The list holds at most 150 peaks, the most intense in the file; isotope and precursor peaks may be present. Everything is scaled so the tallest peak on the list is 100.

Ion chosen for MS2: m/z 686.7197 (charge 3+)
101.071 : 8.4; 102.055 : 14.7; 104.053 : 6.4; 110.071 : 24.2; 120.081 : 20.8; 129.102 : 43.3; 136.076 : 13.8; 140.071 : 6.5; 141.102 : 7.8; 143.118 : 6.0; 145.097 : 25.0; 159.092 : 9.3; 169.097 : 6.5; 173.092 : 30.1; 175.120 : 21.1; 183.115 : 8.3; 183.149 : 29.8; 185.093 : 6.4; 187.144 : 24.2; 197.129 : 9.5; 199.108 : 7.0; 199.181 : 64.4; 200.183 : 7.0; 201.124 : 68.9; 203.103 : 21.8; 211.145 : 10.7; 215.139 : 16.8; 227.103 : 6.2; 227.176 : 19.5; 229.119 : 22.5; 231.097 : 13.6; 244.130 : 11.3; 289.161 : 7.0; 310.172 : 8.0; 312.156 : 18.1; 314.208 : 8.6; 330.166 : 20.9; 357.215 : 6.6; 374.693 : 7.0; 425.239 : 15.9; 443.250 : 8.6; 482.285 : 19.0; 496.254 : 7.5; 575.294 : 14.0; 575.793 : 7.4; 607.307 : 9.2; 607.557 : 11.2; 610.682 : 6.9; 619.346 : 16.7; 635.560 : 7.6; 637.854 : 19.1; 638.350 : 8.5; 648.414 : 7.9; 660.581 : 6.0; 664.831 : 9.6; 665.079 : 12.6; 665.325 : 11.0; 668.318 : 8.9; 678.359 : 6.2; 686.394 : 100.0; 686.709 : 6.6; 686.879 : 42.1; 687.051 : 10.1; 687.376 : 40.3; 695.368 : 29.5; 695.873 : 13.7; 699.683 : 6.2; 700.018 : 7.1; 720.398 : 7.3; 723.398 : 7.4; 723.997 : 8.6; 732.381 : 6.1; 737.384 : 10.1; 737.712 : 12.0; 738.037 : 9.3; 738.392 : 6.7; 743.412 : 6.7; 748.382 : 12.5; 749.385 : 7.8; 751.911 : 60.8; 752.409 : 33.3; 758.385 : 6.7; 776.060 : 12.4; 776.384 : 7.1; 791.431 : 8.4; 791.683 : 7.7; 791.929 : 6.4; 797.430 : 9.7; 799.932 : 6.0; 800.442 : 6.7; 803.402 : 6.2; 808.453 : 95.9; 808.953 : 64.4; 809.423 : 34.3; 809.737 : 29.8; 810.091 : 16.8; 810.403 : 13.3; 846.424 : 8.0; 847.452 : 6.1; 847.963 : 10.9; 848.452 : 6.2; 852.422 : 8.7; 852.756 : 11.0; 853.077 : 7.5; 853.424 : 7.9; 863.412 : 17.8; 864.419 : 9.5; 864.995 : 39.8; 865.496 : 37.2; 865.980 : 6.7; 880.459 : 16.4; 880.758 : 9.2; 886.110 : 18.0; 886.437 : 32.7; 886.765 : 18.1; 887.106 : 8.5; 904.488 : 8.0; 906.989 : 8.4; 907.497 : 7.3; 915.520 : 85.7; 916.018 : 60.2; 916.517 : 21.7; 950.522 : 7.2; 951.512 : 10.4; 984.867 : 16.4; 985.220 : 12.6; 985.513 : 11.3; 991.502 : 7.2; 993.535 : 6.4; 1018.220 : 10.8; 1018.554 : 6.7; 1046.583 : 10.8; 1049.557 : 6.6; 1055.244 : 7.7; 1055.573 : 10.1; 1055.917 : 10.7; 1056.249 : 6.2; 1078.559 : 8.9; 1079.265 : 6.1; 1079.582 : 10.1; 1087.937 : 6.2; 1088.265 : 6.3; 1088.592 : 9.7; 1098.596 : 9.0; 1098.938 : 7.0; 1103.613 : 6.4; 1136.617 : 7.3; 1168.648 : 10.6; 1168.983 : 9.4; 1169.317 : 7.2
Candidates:
1. DITILIDMIRKEAKENR (prob. 99%)
Molecular formula: C88H156N26O28S | Monoisotopic mass: 2057.1303 Da | Mass error: +3.4 ppm | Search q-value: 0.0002 | Taxon: Akkermansia muciniphila | Order not shown by the fragments: D1-I2, M8-E15
Annotation:
175.120 y1
289.161 y2
637.854 y10++
695.368 y11++
751.911 y12++
808.453 y13++
864.995 y14++
915.520 y15++
610.682 y15+++
229.119 b2
330.166 b3
443.250 b4
799.932 y13-NH3++
312.156 b3-H2O
425.239 b4-H2O
201.124 a2
102.055 imm(E)
104.053 imm(M)
638.350 y10++ isotope
695.873 y11++ isotope
752.409 y12++ isotope
808.953 y13++ isotope
865.496 y14++ isotope
916.018 y15++ isotope
916.517 y15++ 2nd isotope

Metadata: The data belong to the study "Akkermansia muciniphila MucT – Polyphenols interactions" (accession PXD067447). Sample origin: Akkermansia muciniphila ATCC BAA-835. Experimental condition: strain: MucT (ATCC BAA-835); material: cells; medium: basal medium; treatment: vehicle control; time: 21 h. The protease used was trypsin. Acquisition: HCD on Orbitrap Exploris 480.